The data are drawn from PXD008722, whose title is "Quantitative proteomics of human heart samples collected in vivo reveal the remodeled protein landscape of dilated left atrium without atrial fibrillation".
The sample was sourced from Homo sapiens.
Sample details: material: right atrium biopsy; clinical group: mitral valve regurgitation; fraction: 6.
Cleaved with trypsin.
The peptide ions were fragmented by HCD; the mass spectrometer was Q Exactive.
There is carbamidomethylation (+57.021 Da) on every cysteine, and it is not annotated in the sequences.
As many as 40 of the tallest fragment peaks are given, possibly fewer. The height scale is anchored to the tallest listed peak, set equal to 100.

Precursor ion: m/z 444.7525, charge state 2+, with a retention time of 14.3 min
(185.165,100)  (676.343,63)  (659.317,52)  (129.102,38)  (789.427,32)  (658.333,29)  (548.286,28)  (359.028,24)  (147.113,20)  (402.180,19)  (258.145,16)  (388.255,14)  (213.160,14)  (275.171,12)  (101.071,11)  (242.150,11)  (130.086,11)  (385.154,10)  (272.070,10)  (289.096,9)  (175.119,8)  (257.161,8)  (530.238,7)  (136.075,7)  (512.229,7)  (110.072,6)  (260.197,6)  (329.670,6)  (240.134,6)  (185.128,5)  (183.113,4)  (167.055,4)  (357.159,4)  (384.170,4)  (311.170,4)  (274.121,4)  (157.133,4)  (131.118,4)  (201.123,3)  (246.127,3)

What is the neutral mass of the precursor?
887.490 Da, the result of (m/z minus 1.00728) times 2.

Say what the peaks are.
mz,ion
101.071,imm. Q
129.102,y1-H2O
130.086,y1-NH3
147.113,y1
185.165,a2
213.160,b2
242.150,IQ internal
246.127,CL-CO internal
257.161,y2-H2O
258.145,y2-NH3
274.121,CL internal
275.171,y2
289.096,QC internal
388.255,y3
402.180,IQC internal
530.238,QCLQ internal
548.286,y4
659.317,y5-NH3
676.343,y5
789.427,y6

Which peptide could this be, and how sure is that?
VIQCLQK
Confidence: 99%

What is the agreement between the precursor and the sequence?
Expected m/z 444.7522; deviation +0.6 ppm.